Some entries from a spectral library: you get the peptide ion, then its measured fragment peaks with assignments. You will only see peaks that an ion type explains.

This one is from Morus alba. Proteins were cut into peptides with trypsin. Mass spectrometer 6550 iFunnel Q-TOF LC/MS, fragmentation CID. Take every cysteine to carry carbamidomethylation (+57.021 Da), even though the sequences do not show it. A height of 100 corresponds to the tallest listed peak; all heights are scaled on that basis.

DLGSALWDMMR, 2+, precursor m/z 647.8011
```text
  86.0961|100 L/I immonium
  175.1181|35 y1
  201.1217|69 a2
  229.1213|23 b2
  286.1362|25 b3
  524.7419|39 y9-H2O²⁺
  539.2761|34 b6-H2O
  557.2872|22 b6
  738.3034|36 y5
  851.3997|54 y6
  922.4413|23 y7
  1009.4690|30 y8
  1066.4789|25 y9
```
Confidence: 99%

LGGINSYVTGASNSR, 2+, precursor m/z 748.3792
```text
  143.1173|45 a2
  175.1196|31 y1
  200.1388|33 a3
  455.2586|28 b5
  591.2833|100 y6
  688.3302|55 b7-NH3
  692.3223|94 y7
  705.3495|37 b7
  787.4056|34 b8-NH3
  791.3953|77 y8
  954.4670|34 y9
  1041.5022|62 y10
  1155.5461|100 y11
```
Confidence: 99%

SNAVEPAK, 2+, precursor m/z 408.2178
```text
  60.0449|33 a1
  147.1108|28 y1
  185.0543|12 b2-NH3
  202.0811|100 b2
  213.6165|9 y4-H2O²⁺
  273.1200|28 b3
  315.2031|37 y3
  355.1616|26 b4-NH3
  364.7003|11 y7²⁺
  372.1824|9 b4
  444.2420|57 y4
  525.3006|7 y5-H2O
  543.3049|31 y5
  614.3495|57 y6
```
Confidence: 99%

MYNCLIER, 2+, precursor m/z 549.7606
```text
  104.0514|59 M immonium
  136.0737|17 Y immonium
  267.1130|100 a2
  295.1110|13 b2
  304.1596|20 y2
  409.1514|28 b3
  417.2395|20 y3
  530.3245|14 y4
  690.3529|27 y5
  804.4003|78 y6
  967.4604|32 y7
```
Confidence: 99%